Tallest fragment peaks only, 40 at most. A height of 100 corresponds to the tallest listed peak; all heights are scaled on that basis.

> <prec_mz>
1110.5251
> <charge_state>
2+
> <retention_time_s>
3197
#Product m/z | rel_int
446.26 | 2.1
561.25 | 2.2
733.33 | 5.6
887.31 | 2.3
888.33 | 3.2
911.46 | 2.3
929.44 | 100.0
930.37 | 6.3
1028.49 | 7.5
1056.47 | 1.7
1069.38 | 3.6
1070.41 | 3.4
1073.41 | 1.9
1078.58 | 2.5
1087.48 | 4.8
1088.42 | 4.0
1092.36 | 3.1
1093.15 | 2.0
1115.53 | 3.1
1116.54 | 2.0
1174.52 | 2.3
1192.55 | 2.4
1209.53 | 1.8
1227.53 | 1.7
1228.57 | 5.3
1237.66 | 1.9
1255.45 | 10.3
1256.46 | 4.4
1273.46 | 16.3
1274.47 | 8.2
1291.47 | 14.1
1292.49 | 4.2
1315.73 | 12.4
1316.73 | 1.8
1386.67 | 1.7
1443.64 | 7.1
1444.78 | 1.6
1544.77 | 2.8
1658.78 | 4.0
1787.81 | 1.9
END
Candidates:
1. GM(+15.99)EVENTGASISVPVGDDTLGR | 0.99
Formula: C90H150N26O37S; Theoretical neutral mass: 2219.0376 Da; Precursor error: -0.9 ppm; Explained intensity: 83%; Cleavages seen: 12 of 21; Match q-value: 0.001; Residues the ladder does not order: G1-V4, N6-T7, P14-V15, G16-D17, T19-R22
Fragment assignments:
446.26	y4
561.25	y5
733.33	y7
887.31	b9-H2O
888.33	b9-NH3
911.46	y9-H2O
929.44	y9
930.37	y9 M+1
1028.49	y10
1087.48	b11-H2O
1115.53	y11
1116.54	y11 M+1
1174.52	b12-H2O
1192.55	b12
1228.57	y12
1273.46	b13-H2O
1274.47	b13-H2O M+1
1291.47	b13
1292.49	b13 M+1
1315.73	y13
1316.73	y13 M+1
1386.67	y14
1443.64	y15
1444.78	y15 M+1
1658.78	y17
1787.81	y18

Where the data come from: Proteolytic enzyme: trypsin. MS2 spectra: CID, acquired on LTQ Orbitrap Velos. MS2 resolution: low (0.5 m/z tolerance).